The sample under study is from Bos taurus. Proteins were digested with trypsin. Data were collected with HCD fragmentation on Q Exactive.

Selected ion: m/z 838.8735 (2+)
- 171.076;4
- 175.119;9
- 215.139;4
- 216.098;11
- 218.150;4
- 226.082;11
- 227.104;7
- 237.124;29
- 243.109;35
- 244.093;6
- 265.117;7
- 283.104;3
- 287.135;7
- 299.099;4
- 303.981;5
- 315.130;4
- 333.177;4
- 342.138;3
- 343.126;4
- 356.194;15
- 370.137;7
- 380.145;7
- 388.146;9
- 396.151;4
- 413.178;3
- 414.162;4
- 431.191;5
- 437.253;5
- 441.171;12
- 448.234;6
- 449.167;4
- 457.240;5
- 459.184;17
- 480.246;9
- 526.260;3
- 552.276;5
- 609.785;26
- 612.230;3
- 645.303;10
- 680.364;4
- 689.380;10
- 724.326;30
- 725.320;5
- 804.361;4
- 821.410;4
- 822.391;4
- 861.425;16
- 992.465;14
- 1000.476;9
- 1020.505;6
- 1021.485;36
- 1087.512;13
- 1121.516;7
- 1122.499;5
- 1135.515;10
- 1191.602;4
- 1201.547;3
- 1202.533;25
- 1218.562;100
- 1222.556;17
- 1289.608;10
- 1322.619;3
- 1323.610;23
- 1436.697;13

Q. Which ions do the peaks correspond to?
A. 175.119 (y1), 216.098 (internal SGA), 287.135 (internal SGAA), 299.099 (b4-H2O), 370.137 (b5-H2O), 388.146 (b5), 431.191 (a6), 441.171 (b6-H2O), 448.234 (y3), 459.184 (b6), 609.785 (y10^2), 645.303 (y11^2), 689.380 (y5), 861.425 (y7), 992.465 (y8), 1121.516 (y9), 1218.562 (y10), 1289.608 (y11)

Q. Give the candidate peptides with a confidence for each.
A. GDSGAAPEMGDQLC[Carbamidomethyl]LR
Est. probability: 99%

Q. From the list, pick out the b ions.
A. b5 and b6.

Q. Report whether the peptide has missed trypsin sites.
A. There are none.

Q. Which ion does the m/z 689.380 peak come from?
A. For m/z 689.380, the assignment is y5: the last 5 residues (QLCLR), charge 1+.

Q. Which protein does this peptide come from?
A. TP53-binding protein 1 (TP53BP1, E1BDS6), residues 967 to 982.